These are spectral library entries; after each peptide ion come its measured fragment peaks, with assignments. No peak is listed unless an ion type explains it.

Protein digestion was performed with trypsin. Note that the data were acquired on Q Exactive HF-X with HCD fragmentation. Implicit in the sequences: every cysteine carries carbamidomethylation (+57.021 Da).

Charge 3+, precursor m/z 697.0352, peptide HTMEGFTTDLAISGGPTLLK
(110.073 66) "H immonium"
(120.083 137) "F immonium"
(129.104 93) "y_1-H2O"
(130.088 81) "y_1-NH3"
(147.115 166) "y_1"
(157.136 91) "int. LA-CO"
(185.131 71) "int. LA"
(201.126 136) "int. IS"
(215.142 70) "int. TL"
(217.085 97) "int. TD"
(229.122 59) "int. DL"
(239.117 58) "b_2"
(260.201 126) "y_2"
(300.123 67) "int. TTD-H2O"
(318.134 103) "int. TTD"
(373.285 50) "y_3"
(393.671 53) "b_7-H2O^2"
(402.677 166) "b_7^2"
(435.190 202) "int. EGFT"
(444.194 120) "b_8-H2O^2"
(499.203 76) "b_4"
(501.711 180) "b_9-H2O^2"
(510.715 119) "b_9^2"
(556.224 73) "b_5"
(567.257 110) "b_10^2"
(571.388 92) "y_5"
(602.776 64) "b_11^2"
(628.412 173) "y_6"
(685.432 571) "y_7"
(703.294 285) "b_6"
(772.467 999) "y_8"
(786.330 70) "b_7-H2O"
(804.343 114) "b_7"
(885.552 453) "y_9"
(956.591 241) "y_10"
(1002.408 67) "b_9-H2O"
(1020.421 754) "b_9"
(1133.508 147) "b_10"
(1186.531 52) "b_11-H2O"
(1204.546 356) "b_11"
Confidence: 0.99

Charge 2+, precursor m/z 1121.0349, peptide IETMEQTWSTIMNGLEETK
(129.104 118) "y_1-H2O"
(147.115 139) "y_1"
(205.104 114) "int. TM-CO"
(215.142 236) "a_2"
(233.098 208) "int. TM"
(240.101 85) "int. EQ-H2O"
(243.137 494) "b_2"
(248.163 248) "y_2"
(258.111 149) "int. EQ"
(261.094 190) "int. ME"
(300.160 91) "int. GLE"
(326.175 270) "b_3-H2O"
(344.133 117) "int. ETM-H2O"
(344.185 691) "b_3"
(359.198 92) "y_3-H2O"
(362.143 242) "int. ETM"
(377.207 184) "y_3"
(389.154 112) "int. MEQ"
(457.217 105) "b_4-H2O"
(475.229 108) "b_4"
(488.242 108) "y_4-H2O"
(490.202 179) "int. TMEQ"
(491.186 192) "int. ETME"
(506.254 364) "y_4"
(586.262 149) "b_5-H2O"
(604.273 192) "b_5"
(619.336 79) "y_5"
(676.363 402) "y_6"
(732.328 142) "b_6"
(790.404 488) "y_7"
(815.369 190) "b_7-H2O"
(833.376 201) "b_7"
(921.447 803) "y_8"
(1001.462 144) "b_8-H2O"
(1019.466 100) "b_8"
(1034.527 421) "y_9"
(1135.581 392) "y_10"
(1205.582 78) "y_11-NH3"
(1222.614 999) "y_11"
(1408.693 625) "y_12"
(1509.752 393) "y_13"
(1637.807 161) "y_14"
Confidence: 0.99

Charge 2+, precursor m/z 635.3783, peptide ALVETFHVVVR
(110.073 122) "H immonium"
(120.083 999) "F immonium"
(157.136 285) "a_2"
(175.121 80) "y_1"
(185.131 377) "b_2"
(284.200 92) "b_3"
(373.262 60) "y_3"
(472.332 93) "y_4"
(493.780 60) "y_8^2"
(543.316 197) "y_9^2"
(609.391 146) "y_5"
(756.461 118) "y_6"
(857.512 186) "y_7"
(986.556 290) "y_8"
(1085.621 134) "y_9"
Confidence: 0.99

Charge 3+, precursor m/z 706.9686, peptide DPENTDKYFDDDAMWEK
(102.057 125) "E immonium"
(120.083 999) "F immonium"
(129.104 378) "y_1-H2O"
(130.088 118) "y_1-NH3"
(136.077 469) "Y immonium"
(147.115 215) "y_1"
(159.094 159) "W immonium"
(185.095 416) "a_2"
(213.090 244) "b_2"
(342.137 110) "b_3"
(462.242 176) "y_3"
(593.288 100) "y_4"
(664.321 180) "y_5"
(779.360 125) "y_6"
(889.381 158) "y_14^2"
(894.377 171) "y_7"
(944.912 100) "y_15-H2O^2"
(953.918 130) "y_15^2"
(1009.399 253) "y_8"
(1156.485 220) "y_9"
(1319.547 105) "y_10"
Confidence: 0.99

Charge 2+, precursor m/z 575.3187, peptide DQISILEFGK
(120.082 68) "F immonium"
(129.104 57) "y_1-H2O"
(147.114 39) "y_1"
(204.137 100) "y_2"
(216.101 75) "a_2"
(226.085 109) "b_2-H2O"
(227.069 202) "b_2-NH3"
(244.096 999) "b_2"
(351.207 284) "y_3"
(356.223 30) "int. ILE"
(357.181 55) "b_3"
(426.200 50) "b_4-H2O"
(443.257 81) "int. SILE"
(462.243 62) "y_4-H2O"
(480.252 116) "y_4"
(593.337 198) "y_5"
(706.424 115) "y_6"
(793.455 563) "y_7"
(906.543 338) "y_8"
Confidence: 0.99

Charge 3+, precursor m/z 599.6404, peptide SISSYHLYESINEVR
(102.057 19) "E immonium"
(110.073 138) "H immonium"
(136.078 93) "Y immonium"
(173.131 999) "a_2"
(175.121 83) "y_1"
(201.126 154) "b_2"
(223.158 23) "int. HL-CO"
(251.153 47) "int. HL"
(274.191 122) "y_2"
(301.134 27) "int. YH"
(388.167 19) "int. SYH"
(414.219 22) "int. YHL"
(475.200 144) "int. SSYH"
(517.280 102) "y_4"
(630.333 100) "y_10^2"
(711.860 18) "y_11^2"
(717.399 95) "y_6"
(789.893 21) "y_13-H2O^2"
(790.391 28) "y_13-NH3^2"
(798.897 210) "y_13^2"
(846.442 94) "y_7"
(1009.508 232) "y_8"
(1122.595 133) "y_9"
(1259.655 22) "y_10"
Confidence: 0.99